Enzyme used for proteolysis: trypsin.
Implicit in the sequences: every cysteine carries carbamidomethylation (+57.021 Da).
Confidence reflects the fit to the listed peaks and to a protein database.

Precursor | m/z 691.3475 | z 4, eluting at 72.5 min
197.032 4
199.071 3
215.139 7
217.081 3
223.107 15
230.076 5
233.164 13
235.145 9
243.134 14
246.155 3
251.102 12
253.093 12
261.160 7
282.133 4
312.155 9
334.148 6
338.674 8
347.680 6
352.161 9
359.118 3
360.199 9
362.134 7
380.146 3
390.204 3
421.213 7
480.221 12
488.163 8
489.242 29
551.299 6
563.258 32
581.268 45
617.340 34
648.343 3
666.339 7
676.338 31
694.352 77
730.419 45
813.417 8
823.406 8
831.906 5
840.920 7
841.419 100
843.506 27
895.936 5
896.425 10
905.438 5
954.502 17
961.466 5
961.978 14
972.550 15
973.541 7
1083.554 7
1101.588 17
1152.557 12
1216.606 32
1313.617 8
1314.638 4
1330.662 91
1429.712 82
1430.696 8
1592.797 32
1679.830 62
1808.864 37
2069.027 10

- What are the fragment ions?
  246.155 → y2
360.199 → y3
489.242 → y4
617.340 → y5
730.419 → y6
843.506 → y7
972.550 → y8
1101.588 → y9
551.299 → y9^2
1216.606 → y10
1330.662 → y11
1429.712 → y12
1592.797 → y13
1679.830 → y14
1808.864 → y15
2069.027 → y17
253.093 → b2
352.161 → b3
480.221 → b4
581.268 → b5
694.352 → b6
347.680 → b6^2
841.419 → b7
421.213 → b7^2
954.502 → b8
1083.554 → b9
1313.617 → y11-NH3
831.906 → y14-NH3^2
895.936 → y15-H2O^2
896.425 → y15-NH3^2
334.148 → b3-H2O
563.258 → b5-H2O
282.133 → b5-H2O^2
676.338 → b6-H2O
338.674 → b6-H2O^2
823.406 → b7-H2O
1152.557 → b10-H2O
199.071 → int(ES-H2O)
215.139 → int(TL)
217.081 → int(ES)
223.107 → int(SY-CO)
230.076 → int(ND)
233.164 → int(LF-CO)
243.134 → int(LE)
251.102 → int(SY)
261.160 → int(LF)
359.118 → int(NDE)
362.134 → int(ESY-H2O)
380.146 → int(ESY)
390.204 → int(FLE)
488.163 → int(NDEE)

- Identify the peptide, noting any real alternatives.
  HDVQTLFLESYVNDEEILKENAR (0.99)

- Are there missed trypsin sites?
  1 left uncut: after K19.

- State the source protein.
  6-phosphofructo-2-kinase domain-containing protein (SMACR_03247, A0A8S9A1F6), residues 166 to 188.

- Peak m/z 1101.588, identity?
  m/z 1101.588 is due to y9, that is, the last 9 residues (EEILKENAR), charge 1+.

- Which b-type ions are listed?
  b2, b3, b4, b5, b6, b7, b8 and b9.